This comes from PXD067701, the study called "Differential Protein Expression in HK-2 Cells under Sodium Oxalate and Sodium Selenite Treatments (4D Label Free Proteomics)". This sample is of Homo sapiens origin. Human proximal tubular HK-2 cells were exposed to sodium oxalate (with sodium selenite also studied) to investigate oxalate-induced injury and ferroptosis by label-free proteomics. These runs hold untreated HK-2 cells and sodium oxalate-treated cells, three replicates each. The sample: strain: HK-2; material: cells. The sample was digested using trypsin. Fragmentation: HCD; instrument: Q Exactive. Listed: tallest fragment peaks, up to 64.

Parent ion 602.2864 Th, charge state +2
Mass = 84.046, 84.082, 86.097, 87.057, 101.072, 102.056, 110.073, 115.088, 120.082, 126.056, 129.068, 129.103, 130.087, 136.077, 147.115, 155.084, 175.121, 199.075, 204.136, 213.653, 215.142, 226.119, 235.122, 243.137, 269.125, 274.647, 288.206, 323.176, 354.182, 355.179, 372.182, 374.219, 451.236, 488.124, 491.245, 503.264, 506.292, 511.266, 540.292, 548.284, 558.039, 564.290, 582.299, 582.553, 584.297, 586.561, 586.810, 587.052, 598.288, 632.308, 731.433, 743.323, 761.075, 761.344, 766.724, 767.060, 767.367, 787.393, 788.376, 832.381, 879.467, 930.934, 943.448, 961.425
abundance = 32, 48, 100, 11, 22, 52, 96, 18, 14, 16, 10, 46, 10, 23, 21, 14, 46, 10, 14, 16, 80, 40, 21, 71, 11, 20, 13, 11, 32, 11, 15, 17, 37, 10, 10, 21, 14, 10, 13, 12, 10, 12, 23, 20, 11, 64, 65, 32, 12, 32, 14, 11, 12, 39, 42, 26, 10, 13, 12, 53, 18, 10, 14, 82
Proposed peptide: LEEAEEEAQR (firm, 99%)
Modifications: none; Formula: C48H78N14O22; Monoisotopic mass: 1202.5415 Da; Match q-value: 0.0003; Protein: Myosin-9 (MYH9, P35579); Species: Homo sapiens; Neutral mass: 1202.558 Da; Peptide ends: one end was not made by the enzyme; Stretches of unproven order: L1-E2, A8-Q9
Fragment assignments: imm(E-H2O) (84.046); imm(L/I) (86.097); imm(Q) (101.072); imm(E) (102.056); y1 (175.121); a2 (215.142); b2 (243.137); b3 (372.182); y3 (374.219); y4 (503.264); y5 (632.308); y6 (761.344); y8 (961.425)